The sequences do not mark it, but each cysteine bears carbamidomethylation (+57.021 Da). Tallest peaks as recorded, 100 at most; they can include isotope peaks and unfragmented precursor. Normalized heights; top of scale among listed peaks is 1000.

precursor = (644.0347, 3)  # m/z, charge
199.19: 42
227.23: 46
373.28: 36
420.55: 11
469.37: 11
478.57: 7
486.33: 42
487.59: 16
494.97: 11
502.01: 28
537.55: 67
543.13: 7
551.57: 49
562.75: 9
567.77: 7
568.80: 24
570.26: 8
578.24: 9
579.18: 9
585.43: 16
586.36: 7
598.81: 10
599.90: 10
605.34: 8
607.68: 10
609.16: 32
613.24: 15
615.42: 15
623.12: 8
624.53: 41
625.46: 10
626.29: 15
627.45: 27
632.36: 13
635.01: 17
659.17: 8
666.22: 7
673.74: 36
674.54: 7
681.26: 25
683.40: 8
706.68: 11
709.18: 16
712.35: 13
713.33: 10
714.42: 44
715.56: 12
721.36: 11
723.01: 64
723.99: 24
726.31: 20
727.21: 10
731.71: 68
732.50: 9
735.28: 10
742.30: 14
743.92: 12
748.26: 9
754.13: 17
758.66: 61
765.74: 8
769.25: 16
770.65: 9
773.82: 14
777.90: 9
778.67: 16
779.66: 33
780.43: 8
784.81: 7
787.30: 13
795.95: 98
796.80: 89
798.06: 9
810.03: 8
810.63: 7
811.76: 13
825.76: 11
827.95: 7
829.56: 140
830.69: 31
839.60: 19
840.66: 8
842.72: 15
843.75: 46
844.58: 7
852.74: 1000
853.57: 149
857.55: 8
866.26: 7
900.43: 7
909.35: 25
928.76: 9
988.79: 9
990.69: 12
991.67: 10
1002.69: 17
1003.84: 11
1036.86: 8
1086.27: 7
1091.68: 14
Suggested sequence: LILETIRYVDEVIPEK [99%]
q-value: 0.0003
Protein match: Glycerol-3-phosphate cytidylyltransferase (tagD, P27623)
Residues: 57-72
Precursor neutral mass: 1929.082 Da
Residues the ladder does not order: T5-I6, R7-Y8, E11-V12, P14-K16
Fragment matches: y3 (373.28) | y4 (486.33) | y6 (714.42) | y7 (829.56) | y10^2 (624.53) | y12^2 (731.71) | y13^2 (795.95) | y14^2 (852.74) | y15^2 (909.35) | b2 (227.23) | b8^2 (502.01) | b9^2 (551.57) | b10^2 (609.16) | b13^2 (779.66) | a2 (199.19) | y6 13C (715.56) | y7 13C (830.69)

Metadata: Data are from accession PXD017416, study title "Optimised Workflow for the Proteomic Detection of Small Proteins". Sample species: Bacillus subtilis subsp. subtilis str. 168. Recorded for this sample: strain: 168 trp+; material: cells (intracellular proteins); extract: Lys-C digest; method: LTQ Orbitrap Elite, CID. Fragmentation | CID. Fragment tolerance: 0.5 m/z.